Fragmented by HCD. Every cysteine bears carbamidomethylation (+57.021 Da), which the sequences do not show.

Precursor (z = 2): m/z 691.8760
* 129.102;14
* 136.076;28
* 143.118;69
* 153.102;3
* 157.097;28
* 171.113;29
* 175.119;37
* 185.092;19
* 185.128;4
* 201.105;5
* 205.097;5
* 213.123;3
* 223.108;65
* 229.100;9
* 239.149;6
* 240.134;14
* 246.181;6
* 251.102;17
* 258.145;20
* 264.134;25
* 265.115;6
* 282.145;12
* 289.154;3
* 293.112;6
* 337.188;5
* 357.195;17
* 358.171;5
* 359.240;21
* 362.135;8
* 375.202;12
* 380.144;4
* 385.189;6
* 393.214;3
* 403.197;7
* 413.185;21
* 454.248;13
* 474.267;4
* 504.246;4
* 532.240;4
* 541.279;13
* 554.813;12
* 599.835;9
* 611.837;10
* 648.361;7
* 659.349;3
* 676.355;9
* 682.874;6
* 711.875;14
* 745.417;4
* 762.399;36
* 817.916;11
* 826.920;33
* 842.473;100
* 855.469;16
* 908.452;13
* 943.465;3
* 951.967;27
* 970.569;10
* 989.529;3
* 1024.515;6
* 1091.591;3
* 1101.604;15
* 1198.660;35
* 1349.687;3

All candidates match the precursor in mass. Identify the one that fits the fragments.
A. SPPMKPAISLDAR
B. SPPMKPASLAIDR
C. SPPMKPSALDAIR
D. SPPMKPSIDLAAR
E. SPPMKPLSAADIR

C; SPPMKPSALDAIR. The b and y ions that match come to 13 for A, 13 for B, 15 for C, 12 for D and 13 for E.

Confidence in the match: very strong, 99%
Marked peaks: y1 = 175.12, y3 = 359.24, y4 = 474.27, y7 = 745.42, y8 = 842.47, y9 = 970.57, y10 = 1101.60, y11 = 1198.66, y11^2 = 599.84, y12^2 = 648.36, b2 = 185.09, b3 = 282.15, b4 = 413.19, b5 = 541.28, b10 = 1024.52, b3-18 = 264.13, b10-17^2 = 504.25, a2 = 157.10, a4 = 385.19, precursor-18^2 = 682.87, PMK internal = 357.20, PPMK internal = 454.25